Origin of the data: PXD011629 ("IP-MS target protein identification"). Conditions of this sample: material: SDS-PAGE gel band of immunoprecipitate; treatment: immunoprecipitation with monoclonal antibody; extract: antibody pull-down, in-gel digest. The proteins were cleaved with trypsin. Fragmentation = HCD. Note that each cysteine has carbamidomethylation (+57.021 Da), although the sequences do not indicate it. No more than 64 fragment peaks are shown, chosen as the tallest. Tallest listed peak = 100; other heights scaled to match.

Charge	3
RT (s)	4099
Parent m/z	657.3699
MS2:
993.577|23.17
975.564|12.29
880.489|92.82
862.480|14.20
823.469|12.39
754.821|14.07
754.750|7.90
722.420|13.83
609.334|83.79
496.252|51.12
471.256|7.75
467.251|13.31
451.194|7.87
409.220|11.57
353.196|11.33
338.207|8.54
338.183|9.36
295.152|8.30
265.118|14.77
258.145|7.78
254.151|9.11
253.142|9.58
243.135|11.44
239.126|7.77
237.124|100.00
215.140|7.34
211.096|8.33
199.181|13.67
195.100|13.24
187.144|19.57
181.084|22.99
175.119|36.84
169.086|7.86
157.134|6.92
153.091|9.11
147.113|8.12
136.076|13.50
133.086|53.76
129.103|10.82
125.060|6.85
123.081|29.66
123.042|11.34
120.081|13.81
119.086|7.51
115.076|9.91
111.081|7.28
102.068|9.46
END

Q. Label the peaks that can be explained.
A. {"175.119": "y1 +R", "338.183": "y2 +Y", "409.220": "y3 +A", "496.252": "y4 +S", "609.334": "y5 +I", "722.420": "y6 +I", "823.469": "y7 +T", "880.489": "y8 +G", "993.577": "y9 +L", "265.118": "b2 +TY", "862.480": "y8-18", "975.564": "y9-18", "237.124": "a2", "187.144": "internal TI-28", "215.140": "internal TI", "258.145": "internal GLS", "136.076": "imm Y"}

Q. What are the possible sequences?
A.
1. TYTGLSGLALLGTIISAYR 0.99

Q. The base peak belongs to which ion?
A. The peak at m/z 237.124 is assigned to a2, which represents the first 2 residues (TY), charge 1+, minus CO.

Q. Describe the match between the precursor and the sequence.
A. Taking 657.3701 as the calculated m/z, the error equals -0.3 ppm.